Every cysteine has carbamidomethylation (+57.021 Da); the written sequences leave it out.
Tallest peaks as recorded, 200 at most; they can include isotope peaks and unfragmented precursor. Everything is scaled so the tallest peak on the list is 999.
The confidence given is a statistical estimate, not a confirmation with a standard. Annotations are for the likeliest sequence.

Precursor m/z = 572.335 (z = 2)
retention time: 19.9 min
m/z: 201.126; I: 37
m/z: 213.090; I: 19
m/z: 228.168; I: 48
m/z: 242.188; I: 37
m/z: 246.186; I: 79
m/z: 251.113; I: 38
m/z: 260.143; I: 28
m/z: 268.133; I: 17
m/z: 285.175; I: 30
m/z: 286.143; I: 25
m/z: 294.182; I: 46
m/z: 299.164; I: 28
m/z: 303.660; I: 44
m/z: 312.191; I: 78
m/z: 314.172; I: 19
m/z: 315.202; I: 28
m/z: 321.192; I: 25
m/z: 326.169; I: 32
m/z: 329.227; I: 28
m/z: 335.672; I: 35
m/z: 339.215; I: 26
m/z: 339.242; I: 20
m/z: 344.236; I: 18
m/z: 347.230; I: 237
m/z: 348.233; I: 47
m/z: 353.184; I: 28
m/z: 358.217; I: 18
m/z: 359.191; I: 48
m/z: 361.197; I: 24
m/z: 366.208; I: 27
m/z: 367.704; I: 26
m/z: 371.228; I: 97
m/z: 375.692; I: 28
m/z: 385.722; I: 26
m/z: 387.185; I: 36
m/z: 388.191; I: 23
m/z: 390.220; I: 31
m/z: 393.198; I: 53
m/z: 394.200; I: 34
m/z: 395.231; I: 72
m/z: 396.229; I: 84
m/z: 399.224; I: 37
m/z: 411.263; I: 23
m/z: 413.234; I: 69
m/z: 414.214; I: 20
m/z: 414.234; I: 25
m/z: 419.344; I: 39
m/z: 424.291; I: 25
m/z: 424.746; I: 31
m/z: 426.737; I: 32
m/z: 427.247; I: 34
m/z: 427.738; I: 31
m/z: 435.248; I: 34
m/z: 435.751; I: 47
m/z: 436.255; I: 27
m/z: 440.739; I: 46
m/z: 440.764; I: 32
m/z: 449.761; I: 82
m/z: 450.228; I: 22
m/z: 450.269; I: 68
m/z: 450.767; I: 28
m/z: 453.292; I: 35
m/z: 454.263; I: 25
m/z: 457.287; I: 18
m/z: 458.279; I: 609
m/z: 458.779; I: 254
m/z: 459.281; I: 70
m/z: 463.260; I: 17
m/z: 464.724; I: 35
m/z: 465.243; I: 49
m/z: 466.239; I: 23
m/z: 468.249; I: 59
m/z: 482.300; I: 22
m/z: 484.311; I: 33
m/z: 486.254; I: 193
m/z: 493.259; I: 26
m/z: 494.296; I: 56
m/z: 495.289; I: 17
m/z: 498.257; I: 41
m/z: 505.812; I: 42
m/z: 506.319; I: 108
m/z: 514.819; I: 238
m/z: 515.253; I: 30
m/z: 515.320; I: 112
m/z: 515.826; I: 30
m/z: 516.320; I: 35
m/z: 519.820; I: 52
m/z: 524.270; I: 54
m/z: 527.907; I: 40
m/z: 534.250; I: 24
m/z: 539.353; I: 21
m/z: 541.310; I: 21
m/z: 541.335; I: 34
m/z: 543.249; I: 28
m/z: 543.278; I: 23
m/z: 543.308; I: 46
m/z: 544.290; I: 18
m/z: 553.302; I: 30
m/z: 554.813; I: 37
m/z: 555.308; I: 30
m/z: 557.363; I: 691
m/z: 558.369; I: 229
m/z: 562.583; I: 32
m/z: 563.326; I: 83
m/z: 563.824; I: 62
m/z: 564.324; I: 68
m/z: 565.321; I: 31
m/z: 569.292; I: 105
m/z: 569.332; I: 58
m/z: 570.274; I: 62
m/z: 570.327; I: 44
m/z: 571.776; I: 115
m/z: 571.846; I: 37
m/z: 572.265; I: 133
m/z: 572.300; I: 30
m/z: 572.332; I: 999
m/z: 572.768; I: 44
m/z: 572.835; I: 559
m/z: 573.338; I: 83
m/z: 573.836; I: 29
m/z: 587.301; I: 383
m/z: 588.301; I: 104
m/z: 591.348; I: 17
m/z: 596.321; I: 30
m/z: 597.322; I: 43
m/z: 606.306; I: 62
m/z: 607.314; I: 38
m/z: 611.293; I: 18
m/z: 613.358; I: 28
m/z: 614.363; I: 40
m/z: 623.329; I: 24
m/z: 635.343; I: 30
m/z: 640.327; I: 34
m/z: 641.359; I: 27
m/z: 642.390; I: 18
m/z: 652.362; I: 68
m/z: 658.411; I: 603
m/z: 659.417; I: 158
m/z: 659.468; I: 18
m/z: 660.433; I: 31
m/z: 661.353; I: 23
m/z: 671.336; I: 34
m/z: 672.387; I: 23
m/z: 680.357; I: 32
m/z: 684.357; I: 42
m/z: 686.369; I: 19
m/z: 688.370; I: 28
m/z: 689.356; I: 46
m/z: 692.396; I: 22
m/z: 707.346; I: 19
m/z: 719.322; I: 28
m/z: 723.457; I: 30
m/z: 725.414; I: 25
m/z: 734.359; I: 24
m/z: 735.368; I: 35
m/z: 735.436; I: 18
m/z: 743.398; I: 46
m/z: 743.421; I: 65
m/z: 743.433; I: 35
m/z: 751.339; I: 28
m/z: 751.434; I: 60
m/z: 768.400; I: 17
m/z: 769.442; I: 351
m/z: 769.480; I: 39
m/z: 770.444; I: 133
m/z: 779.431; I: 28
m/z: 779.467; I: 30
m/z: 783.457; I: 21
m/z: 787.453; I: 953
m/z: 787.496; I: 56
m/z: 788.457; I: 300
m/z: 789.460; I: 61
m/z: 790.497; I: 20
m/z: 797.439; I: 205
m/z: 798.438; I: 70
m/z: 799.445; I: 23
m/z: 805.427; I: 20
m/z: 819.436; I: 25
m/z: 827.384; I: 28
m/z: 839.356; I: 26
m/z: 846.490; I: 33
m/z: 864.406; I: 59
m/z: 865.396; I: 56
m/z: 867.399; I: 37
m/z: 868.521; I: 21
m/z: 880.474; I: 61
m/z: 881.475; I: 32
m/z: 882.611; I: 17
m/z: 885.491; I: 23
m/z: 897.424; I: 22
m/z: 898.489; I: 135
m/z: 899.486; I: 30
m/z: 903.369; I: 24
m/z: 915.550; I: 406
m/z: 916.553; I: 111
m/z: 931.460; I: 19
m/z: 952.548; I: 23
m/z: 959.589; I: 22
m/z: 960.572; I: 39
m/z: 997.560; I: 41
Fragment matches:
246.186 → y2
347.230 → y3
557.363 → y5
658.411 → y6
787.453 → y7
915.550 → y8
458.279 → y8^2
514.819 → y9^2
486.254 → b4
587.301 → b5
684.357 → b6
797.439 → b7
399.224 → b7^2
898.489 → b8
997.560 → b9
228.168 → y2-H2O
539.353 → y5-H2O
321.192 → y6-NH3^2
769.442 → y7-H2O
385.722 → y7-NH3^2
449.761 → y8-NH3^2
505.812 → y9-H2O^2
468.249 → b4-H2O
569.292 → b5-H2O
570.274 → b5-NH3
779.431 → b7-H2O
390.220 → b7-H2O^2
880.474 → b8-H2O
440.739 → b8-H2O^2
201.126 → a2
563.326 → precursor-H2O^2
572.332 → precursor^2
242.188 → internal-LK
294.182 → internal-TPI-H2O
312.191 → internal-TPI
359.191 → internal-KET
371.228 → internal-LKE
348.233 → y3+i
458.779 → y8^2+i
459.281 → y8^2+2i
515.320 → y9^2+i
515.826 → y9^2+2i
558.369 → y5+i
563.824 → precursor-H2O^2+i
564.324 → precursor-H2O^2+2i
572.835 → precursor^2+i
573.338 → precursor^2+2i
573.836 → precursor^2+3i
588.301 → b5+i
659.417 → y6+i
770.444 → y7-H2O+i
788.457 → y7+i
789.460 → y7+2i
798.438 → b7+i
799.445 → b7+2i
881.475 → b8-H2O+i
899.486 → b8+i
916.553 → y8+i
Likeliest peptide: DLKETPITVK
Assignment confidence: 0.70
Close rivals: DLKETPLTVK (prob. 0.25)
Leucine and isoleucine cannot be told apart here.
Neutral mass: 1142.655 Da

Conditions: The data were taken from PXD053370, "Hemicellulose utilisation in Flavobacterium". The sample is from Flavobacterium sp. F52. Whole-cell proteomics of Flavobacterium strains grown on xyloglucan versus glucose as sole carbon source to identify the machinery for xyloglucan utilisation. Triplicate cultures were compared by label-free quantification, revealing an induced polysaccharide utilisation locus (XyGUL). The digestion used trypsin. The mass spectrometer was Orbitrap Fusion.